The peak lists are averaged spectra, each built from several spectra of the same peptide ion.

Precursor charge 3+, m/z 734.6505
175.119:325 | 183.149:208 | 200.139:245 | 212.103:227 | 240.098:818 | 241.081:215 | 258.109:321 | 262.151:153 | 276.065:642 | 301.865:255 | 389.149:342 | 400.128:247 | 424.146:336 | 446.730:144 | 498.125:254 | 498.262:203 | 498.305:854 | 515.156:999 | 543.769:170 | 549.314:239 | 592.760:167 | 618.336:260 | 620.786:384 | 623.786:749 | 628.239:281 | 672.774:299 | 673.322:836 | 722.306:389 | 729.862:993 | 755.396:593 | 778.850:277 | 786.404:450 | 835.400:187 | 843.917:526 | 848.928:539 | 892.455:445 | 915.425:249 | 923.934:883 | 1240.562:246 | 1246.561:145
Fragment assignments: y1 at 175.119, b2-H2O at 240.098, b2-NH3 at 241.081, b2 at 258.109, int C(cam)DL at 389.149, b3-H2O at 400.128, b4-H2O at 515.156, y4 at 549.314, y9^2 at 592.760, y5-H2O at 618.336, b5-H2O at 628.239, y10^2 at 672.774, y11^2 at 722.306, y12^2 at 778.850, y13^2 at 835.400
Likeliest peptide: EQC(cam)DLLVC(cam)GHHH(ph)SFINR
P(correct): 99%
PTMs: carbamidomethylation on C3, carbamidomethylation on C8 and phosphorylation on H12; Monoisotopic mass: 2200.9296 Da; Cleavages seen: 8 of 16; Source protein: Universal stress protein D (uspD, P0AAB8); Protein positions: 102-118

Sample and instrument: Source organism: Escherichia coli. Dissociation method: HCD.